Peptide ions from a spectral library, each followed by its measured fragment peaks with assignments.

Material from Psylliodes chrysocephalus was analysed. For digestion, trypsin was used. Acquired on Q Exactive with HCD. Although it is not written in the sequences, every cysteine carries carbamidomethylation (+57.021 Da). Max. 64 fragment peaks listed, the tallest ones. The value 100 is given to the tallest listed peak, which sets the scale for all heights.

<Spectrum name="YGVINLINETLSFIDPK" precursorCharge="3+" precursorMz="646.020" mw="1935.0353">
<m_z>136.0758 147.1125 175.1181 183.0769 187.1437 200.1385 201.0869 201.1231 207.1129 215.1389 216.0973 221.0916 226.0815 226.1557 228.1341 231.0604 233.1640 235.1075 244.0923 244.1655 263.1373 286.1764 302.0976 305.1011 314.1711 320.1596 327.1295 341.2195 345.1396 359.1936 376.1858 395.1985 405.2457 427.2563 431.1382 433.2445 463.2163 472.2736 483.2188 508.2830 530.2651 545.3456 547.2860 615.3427 619.3450 632.3720 637.3265 643.3479 660.3734 692.4067 706.3767 750.4115 773.4454 779.4468 819.4649 820.4570 866.4734 920.5045 979.5574 1007.5064 1016.5298 1049.5402 1163.5950 1528.8734</m_z>
<rel>13 7 6 10 8 6 7 7 6 3 6 17 6 11 19 7 3 8 14 100 3 11 7 5 37 19 10 10 3 10 3 5 5 11 5 5 6 8 3 3 11 10 14 6 12 3 8 13 21 9 41 7 8 14 16 7 41 11 16 3 3 3 12 5</rel>
<ann>"imm Y" "y1" "" "" "internal-TL-28" "internal-IN-28" "" "internal-LS" "internal-SF-28" "internal-TL" "internal-NE-28" "b2" "internal-NE-18" "y2-18" "internal-IN" "" "" "internal-SF" "internal-NE" "y2" "" "" "" "" "" "b3" "internal-NET-18" "internal-INL" "internal-NET" "y3" "internal-FID" "" "a4" "" "" "b4" "internal-SFID" "y4" "" "" "b5-17" "" "b5" "" "y5" "a6" "" "b6-17" "b6" "" "y6" "" "b7" "" "y7" "" "" "y8" "" "" "b9" "y9" "y10" ""</ann>
</Spectrum>
Est. probability: 0.99

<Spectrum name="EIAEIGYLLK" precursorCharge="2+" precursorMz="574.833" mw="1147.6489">
<m_z>84.0451 84.0812 86.0970 102.0553 110.0718 120.0810 129.0659 129.1024 130.0862 136.0758 147.1129 157.1339 159.1123 173.0923 185.1288 185.1649 187.1079 191.1179 197.1286 199.1803 201.0871 201.1234 215.1390 219.1130 225.1231 227.1754 233.1656 243.1341 258.1454 260.1970 268.1672 276.1568 287.1735 296.1604 314.1714 329.1813 332.1969 334.1757 347.2299 373.2809 375.2221 425.2015 442.2668 447.2599 460.3134 517.2936 534.2597 544.2418 544.7446 593.3673 595.2823 602.3542 608.7651 609.2676 647.3389 674.2803 674.7838 703.4014 706.4492 816.4826 835.4915 906.5298 929.5651 951.4231</m_z>
<rel>10 7 68 22 14 38 6 14 8 10 22 6 7 10 8 5 10 54 32 14 43 5 100 55 12 5 6 20 5 18 6 7 4 19 7 9 19 17 8 12 6 12 4 5 9 5 6 5 8 39 4 6 13 24 5 5 11 27 33 24 14 38 17 4</rel>
<ann>"imm E-18" "imm K-17" "imm L/I" "a1" "" "" "" "y1-18" "y1-17" "imm Y" "y1" "internal-IA-28" "" "internal-AE-28" "internal-IA" "" "" "" "" "internal-LL-28" "internal-AE" "" "a2" "" "b2-18" "internal-LL" "" "b2" "" "y2" "" "" "" "b3-18" "b3" "" "" "internal-IGY" "" "y3" "" "b4-18" "" "internal-IGYL" "" "" "" "" "" "y5" "" "" "" "" "" "" "" "" "y6" "" "y7" "y8" "" ""</ann>
</Spectrum>
Est. probability: 0.99

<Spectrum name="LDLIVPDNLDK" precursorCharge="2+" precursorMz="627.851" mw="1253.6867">
<m_z>101.0715 102.0554 110.0715 120.0811 129.1023 130.0864 136.0758 147.1128 159.0914 173.1284 175.0711 175.1188 183.1132 185.1652 197.1283 199.1804 201.1232 203.0662 213.1593 226.1175 227.1754 228.1336 228.6321 229.1178 233.1654 235.1071 239.1138 249.1226 251.1235 260.1961 262.1386 263.1024 277.1185 294.1809 314.2063 323.1709 327.1294 328.1870 335.1043 342.2025 352.1330 359.2025 375.2220 409.2814 412.2181 427.2924 440.2166 441.2702 455.2867 456.2543 489.2685 513.2787 555.2409 604.2922 660.3476 673.2490 683.3386 701.3469 735.3724 759.3251 775.3671 800.4151 913.4986 1026.5856</m_z>
<rel>6 14 11 86 21 6 17 15 10 9 5 11 8 7 5 21 25 9 7 5 19 5 6 48 7 10 9 13 10 6 5 13 12 6 7 7 9 12 6 80 13 6 5 10 5 12 8 13 12 17 12 20 14 5 13 7 5 100 5 7 7 57 19 7</rel>
<ann>"" "" "" "" "y1-18" "y1-17" "" "y1" "" "" "" "" "" "internal-IV-28" "internal-VP" "internal-LI-28" "a2" "" "internal-IV" "" "internal-LI" "internal-NL" "" "b2" "" "" "" "" "" "" "y2" "" "" "" "a3" "" "internal-PDN" "" "" "b3" "" "" "y3" "" "" "a4" "internal-PDNL" "internal-DLIV" "b4" "" "y4" "" "internal-PDNLD" "y5" "" "" "y6-18" "y6" "" "" "" "y7" "y8" "y9"</ann>
</Spectrum>
Est. probability: 0.99

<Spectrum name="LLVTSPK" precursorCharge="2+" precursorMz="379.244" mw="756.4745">
<m_z>59.0332 70.0658 72.0814 74.0607 83.8415 83.8471 83.8544 84.0453 84.0812 86.0970 87.0561 101.0712 104.0536 110.0720 120.0810 129.1024 130.0869 136.0762 142.1231 143.1180 147.1126 155.1181 170.0602 171.1129 175.1189 183.1496 185.1651 187.1441 199.1075 199.1805 211.1444 215.1393 226.1551 227.1754 228.1335 244.1657 257.1604 258.1449 265.1580 270.1432 270.1809 275.1709 305.1571 306.1785 329.2206 331.1969 343.8253 374.2406 432.2461 453.7614 513.3095 517.3108 519.2784 529.3077 530.3204 531.3140 533.2733 544.3450 630.3926 644.4010 645.3877 662.3109</m_z>
<rel>1 15 16 4 2 2 1 2 6 100 1 6 1 2 5 8 3 5 1 3 8 4 1 2 4 2 5 68 3 59 1 8 3 19 6 21 2 5 3 1 2 4 1 5 1 7 1 2 11 7 1 1 5 2 1 36 1 18 1 7 3 1</rel>
<ann>"" "imm P" "imm V" "imm T" "" "" "" "" "imm K-17" "imm L/I" "" "" "" "" "" "y1-18" "y1-17" "" "" "" "y1" "" "" "" "" "" "" "" "" "a2" "" "" "y2-18" "b2" "" "y2" "" "" "" "" "" "" "" "" "" "y3" "" "" "y4" "" "" "" "" "" "" "y5" "" "" "" "y6" "" ""</ann>
</Spectrum>
Est. probability: 0.99

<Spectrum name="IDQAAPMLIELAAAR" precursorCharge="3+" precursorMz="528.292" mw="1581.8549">
<m_z>120.0811 129.1026 130.0862 136.0754 147.1129 173.1284 175.1193 199.1807 201.1233 207.1125 212.1022 215.1393 217.1335 227.1758 229.1193 233.1653 235.1072 243.1341 244.0922 245.1294 261.1586 263.1014 284.1974 300.1617 305.1243 315.1290 317.1935 342.1842 350.1336 358.2079 386.1677 388.2304 401.2851 428.7526 444.2544 452.7558 476.2676 487.7749 499.2504 501.3142 522.2563 556.8138 565.2712 566.3660 584.3112 605.3378 623.3432 630.3571 660.3807 661.8813 694.3768 727.3440 730.4205 743.4435 767.4163 823.4143 826.4178 840.4259 842.3887 856.5228 866.4749 904.4990 974.5419 1084.6152</m_z>
<rel>100 28 15 22 28 29 35 16 45 23 13 14 30 13 19 43 24 20 7 28 14 14 23 13 8 11 23 20 31 19 22 72 7 12 12 11 13 27 27 71 17 7 13 11 11 18 14 96 14 7 16 25 14 41 13 18 12 15 21 12 13 13 31 7</rel>
<ann>"" "" "" "" "" "" "y1" "" "a2" "" "" "" "" "" "b2" "" "" "" "" "" "" "" "" "" "" "internal-DQA" "y3" "internal-PML" "" "" "internal-DQAA" "y4" "" "" "" "" "" "" "b5" "y5" "" "" "" "" "internal-PMLIE" "y12-17(2+)" "" "y6" "" "" "" "b7" "" "y7" "" "" "" "b8" "" "y8" "" "" "" "y10"</ann>
</Spectrum>
Est. probability: 0.99